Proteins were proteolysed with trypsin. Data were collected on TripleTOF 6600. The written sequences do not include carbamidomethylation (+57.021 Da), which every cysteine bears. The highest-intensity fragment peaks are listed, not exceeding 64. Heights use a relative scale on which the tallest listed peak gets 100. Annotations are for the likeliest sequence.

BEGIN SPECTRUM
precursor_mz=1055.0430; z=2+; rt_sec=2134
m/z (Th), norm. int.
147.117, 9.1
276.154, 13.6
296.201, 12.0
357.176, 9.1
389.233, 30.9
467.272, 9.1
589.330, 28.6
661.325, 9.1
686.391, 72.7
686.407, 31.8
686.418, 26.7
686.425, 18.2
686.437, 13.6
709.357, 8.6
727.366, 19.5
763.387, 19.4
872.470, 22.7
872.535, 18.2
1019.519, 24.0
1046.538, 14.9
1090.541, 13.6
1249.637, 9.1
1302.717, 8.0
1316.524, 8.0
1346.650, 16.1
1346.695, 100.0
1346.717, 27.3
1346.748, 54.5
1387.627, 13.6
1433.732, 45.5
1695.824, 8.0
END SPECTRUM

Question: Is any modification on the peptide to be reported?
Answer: Nope.

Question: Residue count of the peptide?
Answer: 19 residues in total.

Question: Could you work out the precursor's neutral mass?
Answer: 2108.071 Da, found by subtracting 1.00728 from the m/z and multiplying the difference by 2.

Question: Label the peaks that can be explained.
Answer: 147.117: y1, 276.154: y2, 389.233: y3, 686.407: y6, 872.470: y7, 1019.519: y8, 1249.637: y10, 1346.695: y11, 1433.732: y12, 589.330: b6, 763.387: b8, 1090.541: b11, 296.201: b3-H2O, 1046.538: prec-NH3^2+

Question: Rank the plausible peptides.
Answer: LLSTSSSSPTEFWPSILEK (99%)

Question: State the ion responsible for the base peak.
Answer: m/z 1346.695 is assigned as y11, that is, the last 11 residues (PTEFWPSILEK), charge 1+.

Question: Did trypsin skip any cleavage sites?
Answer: None.

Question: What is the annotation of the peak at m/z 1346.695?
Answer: The ion at m/z 1346.695 is y11, corresponding to the last 11 residues (PTEFWPSILEK), charge 1+.